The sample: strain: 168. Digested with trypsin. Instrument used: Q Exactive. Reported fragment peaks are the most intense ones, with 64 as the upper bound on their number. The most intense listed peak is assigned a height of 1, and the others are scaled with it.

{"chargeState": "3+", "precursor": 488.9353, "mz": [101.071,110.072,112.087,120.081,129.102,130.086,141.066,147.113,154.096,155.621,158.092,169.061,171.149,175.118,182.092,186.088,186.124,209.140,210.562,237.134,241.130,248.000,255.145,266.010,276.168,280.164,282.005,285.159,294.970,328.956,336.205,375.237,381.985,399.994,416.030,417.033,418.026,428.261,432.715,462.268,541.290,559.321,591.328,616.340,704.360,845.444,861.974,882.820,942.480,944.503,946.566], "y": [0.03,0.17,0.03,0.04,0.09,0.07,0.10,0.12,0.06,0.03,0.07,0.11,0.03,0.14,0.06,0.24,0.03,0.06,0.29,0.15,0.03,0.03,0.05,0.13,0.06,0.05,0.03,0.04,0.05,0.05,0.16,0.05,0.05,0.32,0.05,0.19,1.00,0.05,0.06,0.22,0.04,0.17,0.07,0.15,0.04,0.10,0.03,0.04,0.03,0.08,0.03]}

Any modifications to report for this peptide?
No, none to report.

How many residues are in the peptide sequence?
Its length is 14 residues.

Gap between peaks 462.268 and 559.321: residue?
Taking the difference yields 97.053, in agreement with proline (P), residue mass 97.053.

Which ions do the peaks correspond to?
175.118 y1 +R | 276.168 y2 +T | 375.237 y3 +V | 462.268 y4 +S | 559.321 y5 +P | 280.164 y5++ | 616.340 y6 +G | 845.444 y8 +TQ | 944.503 y9 +V | 541.290 y10++ +H | 186.088 b2 +AN | 285.159 b3 +V | 169.061 b2-NH3 | 704.360 b7-NH3 | 158.092 a2 | 336.205 internal VVH | 101.071 imm. Q | 110.072 imm. H | 112.087 imm. R-NH3

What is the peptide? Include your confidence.
1. ANVVHVTQGPSVTR (99%)

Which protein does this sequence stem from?
DNA translocase SftA (sftA, C0SP86), residues 527 to 540.

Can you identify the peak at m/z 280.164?
m/z 280.164 is y5++: the last 5 residues (PSVTR), charge 2+.

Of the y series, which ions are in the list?
y1, y2, y3, y4, y5, y6, y8, y9 and y10.

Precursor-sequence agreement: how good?
The calculated m/z is 488.9354, so the error is -0.3 ppm.